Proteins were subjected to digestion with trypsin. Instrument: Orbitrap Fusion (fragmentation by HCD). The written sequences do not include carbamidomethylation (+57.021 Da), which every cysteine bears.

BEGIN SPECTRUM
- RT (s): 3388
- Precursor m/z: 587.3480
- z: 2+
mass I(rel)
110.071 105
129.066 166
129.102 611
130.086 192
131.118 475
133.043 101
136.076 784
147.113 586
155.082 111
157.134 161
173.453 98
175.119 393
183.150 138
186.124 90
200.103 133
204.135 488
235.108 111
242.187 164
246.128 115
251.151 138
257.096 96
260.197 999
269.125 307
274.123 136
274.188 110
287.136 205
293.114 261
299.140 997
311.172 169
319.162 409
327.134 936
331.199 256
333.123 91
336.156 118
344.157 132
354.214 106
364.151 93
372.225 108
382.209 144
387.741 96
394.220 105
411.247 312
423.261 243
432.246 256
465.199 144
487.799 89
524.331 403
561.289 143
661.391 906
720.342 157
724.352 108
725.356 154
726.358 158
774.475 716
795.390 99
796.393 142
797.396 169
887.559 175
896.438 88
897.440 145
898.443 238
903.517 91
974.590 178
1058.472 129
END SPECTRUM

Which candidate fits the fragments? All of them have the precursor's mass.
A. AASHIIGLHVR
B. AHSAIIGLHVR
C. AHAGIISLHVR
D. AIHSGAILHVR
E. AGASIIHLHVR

It's E: AGASIIHLHVR. Ion types: b and y; matched: 4 for A, 4 for B, 4 for C, 4 for D and 14 for E.

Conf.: 99%
Annotation:
m/z 175.119: y1
m/z 274.188: y2
m/z 411.247: y3
m/z 524.331: y4
m/z 661.391: y5
m/z 331.199: y5++
m/z 774.475: y6
m/z 387.741: y6++
m/z 887.559: y7
m/z 974.590: y8
m/z 487.799: y8++
m/z 129.066: b2
m/z 200.103: b3
m/z 287.136: b4
m/z 394.220: y3-NH3
m/z 269.125: b4-H2O
m/z 382.209: b5-H2O
m/z 110.071: imm H